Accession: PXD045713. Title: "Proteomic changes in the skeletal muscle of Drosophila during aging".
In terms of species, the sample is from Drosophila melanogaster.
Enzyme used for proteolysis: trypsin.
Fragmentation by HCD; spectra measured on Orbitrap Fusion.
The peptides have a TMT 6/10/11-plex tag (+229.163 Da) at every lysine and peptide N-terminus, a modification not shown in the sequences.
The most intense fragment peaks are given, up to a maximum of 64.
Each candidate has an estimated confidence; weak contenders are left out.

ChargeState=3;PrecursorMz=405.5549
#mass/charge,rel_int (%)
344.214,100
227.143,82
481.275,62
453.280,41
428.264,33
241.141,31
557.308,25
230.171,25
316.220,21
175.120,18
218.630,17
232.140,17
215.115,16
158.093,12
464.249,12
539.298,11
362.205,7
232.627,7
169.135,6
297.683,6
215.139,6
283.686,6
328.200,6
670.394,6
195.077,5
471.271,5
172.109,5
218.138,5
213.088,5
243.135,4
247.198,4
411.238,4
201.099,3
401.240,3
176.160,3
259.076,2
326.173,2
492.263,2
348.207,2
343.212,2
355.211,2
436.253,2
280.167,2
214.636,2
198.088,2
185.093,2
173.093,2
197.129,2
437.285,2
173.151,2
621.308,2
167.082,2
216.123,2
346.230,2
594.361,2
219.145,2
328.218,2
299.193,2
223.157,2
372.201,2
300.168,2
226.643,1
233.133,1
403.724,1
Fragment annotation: 175.12 y1; 232.14 y2; 492.26 y4; 621.31 y5; 344.21 b1; 481.28 b2; 241.14 b2^2+; 594.36 b3; 297.68 b3^2+; 362.21 b4^2+; 158.09 y1-NH3; 215.12 y2-NH3; 328.20 y3-NH3; 428.26 y4-CH4SO; 557.31 y5-CH4SO; 670.39 y6-CH4SO; 464.25 b2-NH3; 232.63 b2-NH3^2+; 316.22 a1; 453.28 a2; 215.14 LE-CO internal; 243.14 LE internal; 230.17 tag ion
Matches:
1) NHLEM(+15.99)IGR (0.99)
PTMs: oxidation on M5; Chemical formula: C48[13C]4H88N15[15N]O15S; Theoretical neutral mass: 1213.6440 Da; Intensity explained: 68%; Measured neutral mass: 1213.643 Da; Stretches of unproven order: M5-I6